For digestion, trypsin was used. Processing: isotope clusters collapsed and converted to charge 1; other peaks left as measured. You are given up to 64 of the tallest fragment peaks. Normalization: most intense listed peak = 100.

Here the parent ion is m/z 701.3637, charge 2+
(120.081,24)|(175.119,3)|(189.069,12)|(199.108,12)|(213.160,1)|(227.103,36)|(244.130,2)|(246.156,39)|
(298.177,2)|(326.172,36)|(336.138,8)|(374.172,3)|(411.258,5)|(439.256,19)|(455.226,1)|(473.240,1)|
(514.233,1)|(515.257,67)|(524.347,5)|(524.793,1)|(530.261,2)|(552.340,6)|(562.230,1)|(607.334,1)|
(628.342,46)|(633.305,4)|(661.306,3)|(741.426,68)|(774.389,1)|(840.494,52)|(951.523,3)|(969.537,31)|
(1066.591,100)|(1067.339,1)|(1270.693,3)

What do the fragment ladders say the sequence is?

The neutral mass calculated from the precursor m/z 701.3637 and charge 2+ is 1400.713 Da.

Start at 19.018 (water plus a proton) and follow the y series from the C-terminus:
y1 175.119: +156.101 = R
y2 246.156: +71.037 = A
y? 515.257: +269.101 = an unread stretch
y? 628.342: +113.085 = L/I
y? 741.426: +113.084 = L/I
y? 840.494: +99.068 = V
y? 969.537: +129.043 = E
y? 1066.591: +97.054 = P
Going from the last y ion to the whole peptide (MH+): 335.13 = an unread stretch

Starting from a proton (1.007), the b series reads from the N-terminus:
b2 189.069: +188.062 = possibly G + M, or S + T
b3 336.138: +147.069 = F
b5 562.230: +226.092 = possibly E + P
b6 661.306: +99.076 = V
b7 774.389: +113.083 = L/I

From these steps alone: [gap 188.062]FPEVLL[gap 269.101]AR. Mass does not tell L from I, so L stands for either.

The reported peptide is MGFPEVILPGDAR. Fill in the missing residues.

188.062 Da is MG, whose residues add up to 188.062.
269.101 Da is PGD, whose residues add up to 269.101.
Total: 1400.712 Da calculated, 1400.713 Da from the precursor.

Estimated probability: 0.99
Peak identities: y10 (1066.591), y7 (741.426), y5 (515.257), y8 (840.494), y6 (628.342), y2 (246.156), int. PE (227.103), int. PEV (326.172), y9 (969.537), imm(F) (120.081), int. PEVI (439.256), int. PE-CO (199.108), b2 (189.069), b3 (336.138), int. PEVIL (552.340), a6 (633.305), y1 (175.119), int. FPE (374.172), y9-H2O (951.523), b6 (661.306), y11++ (607.334), b5 (562.230), y10-H2O++ (524.793), b7 (774.389), int. VI (213.160), int. FPEV (473.240)